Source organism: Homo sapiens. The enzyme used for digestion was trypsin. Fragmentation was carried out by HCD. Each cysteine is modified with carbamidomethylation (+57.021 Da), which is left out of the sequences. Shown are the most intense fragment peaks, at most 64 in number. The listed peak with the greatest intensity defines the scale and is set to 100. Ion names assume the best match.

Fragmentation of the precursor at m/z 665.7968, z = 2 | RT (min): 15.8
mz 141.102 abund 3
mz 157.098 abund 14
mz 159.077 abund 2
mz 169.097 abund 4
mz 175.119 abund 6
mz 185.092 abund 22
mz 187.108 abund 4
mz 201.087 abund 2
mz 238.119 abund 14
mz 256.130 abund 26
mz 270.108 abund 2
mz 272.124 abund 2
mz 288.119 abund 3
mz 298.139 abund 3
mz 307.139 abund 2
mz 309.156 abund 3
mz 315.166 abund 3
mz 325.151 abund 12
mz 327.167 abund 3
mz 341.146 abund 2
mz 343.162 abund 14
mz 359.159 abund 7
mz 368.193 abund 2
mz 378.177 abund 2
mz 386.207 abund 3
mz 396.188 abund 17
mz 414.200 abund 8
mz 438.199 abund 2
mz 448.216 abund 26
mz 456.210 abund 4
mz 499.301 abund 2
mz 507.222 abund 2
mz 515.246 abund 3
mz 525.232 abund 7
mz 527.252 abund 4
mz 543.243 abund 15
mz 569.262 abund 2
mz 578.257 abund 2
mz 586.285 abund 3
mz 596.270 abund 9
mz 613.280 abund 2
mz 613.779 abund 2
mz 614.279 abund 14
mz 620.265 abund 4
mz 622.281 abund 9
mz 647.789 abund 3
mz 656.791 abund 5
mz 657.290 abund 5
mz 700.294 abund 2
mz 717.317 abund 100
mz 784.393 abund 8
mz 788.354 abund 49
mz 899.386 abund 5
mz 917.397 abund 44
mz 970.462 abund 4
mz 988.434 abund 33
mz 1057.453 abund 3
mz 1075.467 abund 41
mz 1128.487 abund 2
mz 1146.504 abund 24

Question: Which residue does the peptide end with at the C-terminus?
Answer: Arginine, written R.

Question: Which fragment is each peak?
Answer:
717.317	y7
788.354	y8
917.397	y9
1075.467	y11
988.434	y10
448.216	y4
256.130	b3
1146.504	y12
185.092	b2
396.188	b5-18
543.243	b6
157.098	a2
614.279	b7
343.162	b4
238.119	b3-18
325.151	b4-18
622.281	y13(2+)
596.270	b7-18
414.200	b5
359.159	y7(2+)
525.232	b6-18
175.119	y1
657.290	precursor-17(2+)
656.791	precursor-18(2+)
899.386	y9-18
620.265	y6
169.097	internal-PA
456.210	internal-PASAE
141.102	internal-PA-28
298.139	internal-EAP
515.246	a6
315.166	a4
586.285	a7
1057.453	y11-18
327.167	internal-PASA
288.119	internal-SAE
700.294	y7-17
613.779	y13-18(2+) isotope
341.146	internal-APGD
272.124	internal-AEA
159.077	internal-AS
1128.487	y12-18
201.087	internal-AE
270.108	internal-PGD
613.280	y13-18(2+)

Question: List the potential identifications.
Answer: SPASAEAPGDSGER (high)

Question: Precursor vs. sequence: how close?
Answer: Calc. m/z 665.7971, error -0.5 ppm.

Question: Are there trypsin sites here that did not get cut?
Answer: The peptide contains none.

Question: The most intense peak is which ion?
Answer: The m/z 717.317 peak is y7, meaning the last 7 residues (PGDSGER), charge 1+.